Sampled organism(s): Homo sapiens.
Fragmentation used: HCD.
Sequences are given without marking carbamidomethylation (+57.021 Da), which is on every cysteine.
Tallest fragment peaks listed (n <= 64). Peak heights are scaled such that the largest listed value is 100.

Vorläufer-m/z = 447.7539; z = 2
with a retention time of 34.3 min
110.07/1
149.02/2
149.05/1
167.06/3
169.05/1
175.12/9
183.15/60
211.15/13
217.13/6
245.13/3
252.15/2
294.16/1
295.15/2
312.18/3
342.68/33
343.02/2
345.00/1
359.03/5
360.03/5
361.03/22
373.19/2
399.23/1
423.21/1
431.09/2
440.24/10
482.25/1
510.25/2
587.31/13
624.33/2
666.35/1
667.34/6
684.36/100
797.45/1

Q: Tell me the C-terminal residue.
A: Arginine (R)

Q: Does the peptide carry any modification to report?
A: No, none to report.

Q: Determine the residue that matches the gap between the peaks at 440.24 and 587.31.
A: The match is phenylalanine (F): gap 147.07, residue mass 147.07.

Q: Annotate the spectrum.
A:
  175.12 y_1 +R
  312.18 y_2 +H
  440.24 y_3 +Q
  587.31 y_4 +F
  294.16 y_4++
  684.36 y_5 +P
  342.68 y_5++
  797.45 y_6 +I
  399.23 y_6++
  211.15 b_2 +PI
  295.15 y_2-NH3
  423.21 y_3-NH3
  667.34 y_5-NH3
  183.15 a_2
  217.13 int(PF-CO)
  245.13 int(PF)
  373.19 int(PFQ)
  510.25 int(PFQH)
  110.07 imm(H)

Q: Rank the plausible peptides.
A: PIPFQHR, 99%

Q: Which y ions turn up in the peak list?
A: y1, y2, y3, y4, y5 and y6.

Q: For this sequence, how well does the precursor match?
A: +6.8 ppm, based on a calculated m/z of 447.7509.